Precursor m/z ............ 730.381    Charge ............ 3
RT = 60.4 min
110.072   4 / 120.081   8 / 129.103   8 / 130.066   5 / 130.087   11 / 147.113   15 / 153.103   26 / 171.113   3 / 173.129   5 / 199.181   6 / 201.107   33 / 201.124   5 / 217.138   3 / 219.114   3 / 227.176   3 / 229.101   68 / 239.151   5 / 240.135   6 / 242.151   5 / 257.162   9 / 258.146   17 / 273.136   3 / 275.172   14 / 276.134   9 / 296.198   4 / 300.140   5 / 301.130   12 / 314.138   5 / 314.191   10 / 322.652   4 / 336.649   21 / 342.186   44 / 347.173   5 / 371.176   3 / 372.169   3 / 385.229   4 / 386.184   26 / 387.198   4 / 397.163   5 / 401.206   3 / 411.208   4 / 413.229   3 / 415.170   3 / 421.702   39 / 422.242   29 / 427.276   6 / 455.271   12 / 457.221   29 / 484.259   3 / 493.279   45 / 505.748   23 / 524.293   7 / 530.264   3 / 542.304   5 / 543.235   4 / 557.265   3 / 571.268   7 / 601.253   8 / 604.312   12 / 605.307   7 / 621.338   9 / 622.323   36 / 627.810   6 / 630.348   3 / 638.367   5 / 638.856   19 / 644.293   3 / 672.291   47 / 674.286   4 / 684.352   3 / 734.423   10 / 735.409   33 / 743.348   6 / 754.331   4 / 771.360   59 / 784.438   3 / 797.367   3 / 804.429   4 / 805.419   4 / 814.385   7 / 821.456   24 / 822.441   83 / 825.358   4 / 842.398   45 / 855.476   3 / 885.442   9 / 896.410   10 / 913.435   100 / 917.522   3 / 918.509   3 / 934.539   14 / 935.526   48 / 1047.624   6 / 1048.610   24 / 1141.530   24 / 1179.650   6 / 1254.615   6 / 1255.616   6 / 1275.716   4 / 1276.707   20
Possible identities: {"HYNWAVAAPMILSLQ[Deamidated]AFQK": "confident"}
Modified residues: deamidation on Q15 | Bonds covered: 17 of 18 | Source protein: Phosphatidate phosphatase LPIN3 (LPIN3, Q9BQK8) | Location: 487-505 | Protein's organism: Homo sapiens | Observed mass: 2188.121 Da
Annotation:
110.072: imm H
120.081: imm F
129.103: y1-H2O
130.087: y1-NH3
147.113: y1
171.113: int(AV)
173.129: int(LS-CO)
199.181: int(IL-CO)
201.107: int(PM-CO)
201.124: int(LS)
219.114: int(AF)
227.176: int(IL)
229.101: int(PM)
240.135: int(AAP)
242.151: int(AVA)
257.162: y2-H2O
258.146: y2-NH3
273.136: a2
275.172: y2
276.134: int(FQ)
300.140: int(APM)
301.130: b2
336.649: b5(2+)
342.186: int(PMI)
347.173: int(AFQ)
371.176: int(AAPM)
372.169: int(NWA)
386.184: b6(2+)
397.163: b3-H2O
401.206: int(SLQ[Deamidated]A)
415.170: b3
421.702: b7(2+)
422.242: y3
455.271: int(PMIL)
457.221: b8(2+)
493.279: y4
505.748: b9(2+)
542.304: int(PMILS)
571.268: b10(2+)
601.253: b4
622.323: y5
627.810: b11(2+)
630.348: y11-NH3(2+)
638.856: y11(2+)
644.293: a5
672.291: b5
684.352: b12(2+)
735.409: y6
754.331: b6-NH3
771.360: b6
804.429: y7-H2O
805.419: y7-NH3
822.441: y7
842.398: b7
885.442: a8
896.410: b8-NH3
913.435: b8
935.526: y8
1048.610: y9
1141.530: b10
1179.650: y10
1254.615: b11
1255.616: b11 13C
1276.707: y11

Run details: Organism of origin: Homo sapiens. The proteins were cleaved with trypsin. Frag. method: HCD.